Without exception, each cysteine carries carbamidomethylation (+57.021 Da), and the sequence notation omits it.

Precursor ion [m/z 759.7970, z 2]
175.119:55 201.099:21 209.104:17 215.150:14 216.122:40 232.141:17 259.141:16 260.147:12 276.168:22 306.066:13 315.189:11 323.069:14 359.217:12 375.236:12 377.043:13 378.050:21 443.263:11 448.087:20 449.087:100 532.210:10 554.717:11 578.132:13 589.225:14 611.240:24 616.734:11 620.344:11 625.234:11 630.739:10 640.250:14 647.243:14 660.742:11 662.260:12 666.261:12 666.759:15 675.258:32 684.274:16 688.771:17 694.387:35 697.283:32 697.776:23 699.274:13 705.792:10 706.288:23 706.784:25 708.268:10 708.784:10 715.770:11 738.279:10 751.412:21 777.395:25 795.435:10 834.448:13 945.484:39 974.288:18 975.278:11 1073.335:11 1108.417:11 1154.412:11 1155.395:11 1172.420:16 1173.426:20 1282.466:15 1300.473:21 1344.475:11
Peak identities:
175.119,y(1)
209.104,b(2)
259.141,y(2)-NH3
276.168,y(2)
375.236,y(3)
377.043,b(3)
620.344,y(5)-NH3
647.243,y(11)-NH3^2
694.387,y(6)
795.435,y(7)
1344.475,b(12)
Matches:
1) HADAEM[+15.9949]TGYVVTR with an iron(III) ion in place of three protons (+52.911 Da) (unlocalised): 0.90
Protein match: Mitogen-activated protein kinase 13 (MAPK13, O15264) | Organism: Homo sapiens | Observed mass: 1517.579 Da

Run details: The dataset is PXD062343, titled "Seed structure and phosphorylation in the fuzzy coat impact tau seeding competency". Sampled organism(s): Homo sapiens. The study asks how tau filament core structure and phosphorylation of the disordered fuzzy coat affect tau seeding in primary neurons and mice. For the proteomics part, tau was phosphorylated in vitro with single kinases (CK1 delta, GSK3 beta, SAPK4) or a combination of all three. Excised gel bands were analysed by LC-MS/MS to map phosphorylation sites against untreated tau, with one run per treatment. Sample conditions: treatment: SAPK4 (MAPK13) kinase. The enzyme used for digestion was trypsin. Peptides were fragmented with HCD and the spectra were recorded on Orbitrap Exploris 480.